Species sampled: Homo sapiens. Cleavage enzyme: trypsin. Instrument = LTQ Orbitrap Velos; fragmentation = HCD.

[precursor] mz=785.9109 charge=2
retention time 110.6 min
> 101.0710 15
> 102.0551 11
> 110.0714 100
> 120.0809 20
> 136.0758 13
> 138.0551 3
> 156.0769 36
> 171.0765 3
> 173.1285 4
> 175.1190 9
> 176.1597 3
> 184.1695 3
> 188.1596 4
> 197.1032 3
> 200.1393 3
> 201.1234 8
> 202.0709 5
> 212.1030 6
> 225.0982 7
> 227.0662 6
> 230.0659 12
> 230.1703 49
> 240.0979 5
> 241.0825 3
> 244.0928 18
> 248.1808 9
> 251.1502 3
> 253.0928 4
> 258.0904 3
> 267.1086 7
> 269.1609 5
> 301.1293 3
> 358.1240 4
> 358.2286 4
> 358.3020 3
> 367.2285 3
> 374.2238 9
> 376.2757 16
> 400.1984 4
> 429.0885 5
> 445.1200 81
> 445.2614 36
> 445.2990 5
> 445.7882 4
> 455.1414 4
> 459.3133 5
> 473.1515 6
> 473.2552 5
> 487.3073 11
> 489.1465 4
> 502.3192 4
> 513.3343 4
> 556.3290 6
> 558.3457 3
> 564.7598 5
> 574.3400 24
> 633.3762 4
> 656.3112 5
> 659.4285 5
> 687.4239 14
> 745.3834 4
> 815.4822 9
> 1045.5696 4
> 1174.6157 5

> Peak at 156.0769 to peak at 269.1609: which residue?
The gap is 113.0840, which matches leucine or isoleucine (L/I), residue mass 113.0841.

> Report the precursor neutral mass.
Computed: 1569.807 Da. Method: (m/z − 1.00728) × 2.

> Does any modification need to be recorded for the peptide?
Yes, a TMT 6/10/11-plex tag on the N-terminus.

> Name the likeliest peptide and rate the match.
{"(tmt)-GSISIQTEEQIH": 0.90}

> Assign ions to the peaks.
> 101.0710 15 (Imm-Q)
> 102.0551 11 (Imm-E)
> 110.0714 100 (Imm-H)
> 120.0809 20 (none)
> 136.0758 13 (none)
> 138.0551 3 (none)
> 156.0769 36 (y1)
> 171.0765 3 (none)
> 173.1285 4 (none)
> 175.1190 9 (none)
> 176.1597 3 (none)
> 184.1695 3 (none)
> 188.1596 4 (none)
> 197.1032 3 (none)
> 200.1393 3 (none)
> 201.1234 8 (none)
> 202.0709 5 (none)
> 212.1030 6 (none)
> 225.0982 7 (none)
> 227.0662 6 (none)
> 230.0659 12 (none)
> 230.1703 49 (cleaved tag)
> 240.0979 5 (none)
> 241.0825 3 (none)
> 244.0928 18 (none)
> 248.1808 9 (none)
> 251.1502 3 (y2-H2O)
> 253.0928 4 (none)
> 258.0904 3 (none)
> 267.1086 7 (none)
> 269.1609 5 (y2)
> 301.1293 3 (none)
> 358.1240 4 (none)
> 358.2286 4 (none)
> 358.3020 3 (none)
> 367.2285 3 (none)
> 374.2238 9 (b2)
> 376.2757 16 (none)
> 400.1984 4 (none)
> 429.0885 5 (none)
> 445.1200 81 (none)
> 445.2614 36 (none)
> 445.2990 5 (none)
> 445.7882 4 (none)
> 455.1414 4 (none)
> 459.3133 5 (a3)
> 473.1515 6 (none)
> 473.2552 5 (none)
> 487.3073 11 (b3)
> 489.1465 4 (none)
> 502.3192 4 (none)
> 513.3343 4 (none)
> 556.3290 6 (b4-H2O)
> 558.3457 3 (none)
> 564.7598 5 (none)
> 574.3400 24 (b4)
> 633.3762 4 (none)
> 656.3112 5 (none)
> 659.4285 5 (a5)
> 687.4239 14 (b5)
> 745.3834 4 (none)
> 815.4822 9 (b6)
> 1045.5696 4 (b8)
> 1174.6157 5 (b9)

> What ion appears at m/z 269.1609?
m/z 269.1609 represents y2, namely the last 2 residues (IH), charge 1+.

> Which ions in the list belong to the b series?
b2, b3, b4, b5, b6, b8 and b9.

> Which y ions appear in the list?
y1 and y2.